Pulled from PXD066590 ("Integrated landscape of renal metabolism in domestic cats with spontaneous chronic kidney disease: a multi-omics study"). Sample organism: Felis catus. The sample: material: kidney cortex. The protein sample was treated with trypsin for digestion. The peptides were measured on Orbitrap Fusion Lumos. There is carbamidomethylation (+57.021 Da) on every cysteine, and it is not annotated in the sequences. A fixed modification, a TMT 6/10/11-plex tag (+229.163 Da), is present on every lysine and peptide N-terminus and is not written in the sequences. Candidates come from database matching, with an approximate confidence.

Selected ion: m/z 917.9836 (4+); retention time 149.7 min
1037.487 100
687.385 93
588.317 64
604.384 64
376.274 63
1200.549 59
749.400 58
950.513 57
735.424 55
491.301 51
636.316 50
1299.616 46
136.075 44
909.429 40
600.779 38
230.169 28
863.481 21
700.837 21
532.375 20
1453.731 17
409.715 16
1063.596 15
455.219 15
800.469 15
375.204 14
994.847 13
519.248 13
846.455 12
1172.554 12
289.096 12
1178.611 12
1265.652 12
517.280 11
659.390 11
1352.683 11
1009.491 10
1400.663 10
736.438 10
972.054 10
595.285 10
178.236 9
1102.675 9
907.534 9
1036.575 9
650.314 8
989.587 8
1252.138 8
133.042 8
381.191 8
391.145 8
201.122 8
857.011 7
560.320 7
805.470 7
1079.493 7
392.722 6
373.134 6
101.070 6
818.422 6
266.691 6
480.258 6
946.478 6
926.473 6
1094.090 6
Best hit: SEAAVPPWVDSNDEETIQQQILALSADKR
Estimated probability: 99%
Mods: only the fixed ones; Mass error: -1.3 ppm; Share of listed intensity explained: 32%; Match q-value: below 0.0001; From protein: BSD domain-containing protein (SYAP1, A0ABI7W1V5); Protein positions: 126-154; Protein's organism: Felis catus; Precursor neutral mass: 3667.905 Da
Fragment annotation: 101.070 (imm. Q) | 230.169 (tag ion) | 266.691 (y2 2+) | 381.191 (PPW internal) | 480.258 (VPPW internal) | 491.301 (y11 3+) | 517.280 (b3) | 532.375 (y2) | 560.320 (a4) | 588.317 (b4) | 595.285 (PPWVD internal) | 659.390 (a5) | 687.385 (b5) | 736.438 (y11 2+) | 800.469 (y12 2+) | 805.470 (y5) | 857.011 (y13 2+) | 863.481 (b7-H2O) | 907.534 (y14 2+) | 972.054 (y15 2+) | 989.587 (y7) | 994.847 (y24 3+) | 1036.575 (y16 2+) | 1094.090 (y17 2+) | 1102.675 (y8) | 1252.138 (y20 2+)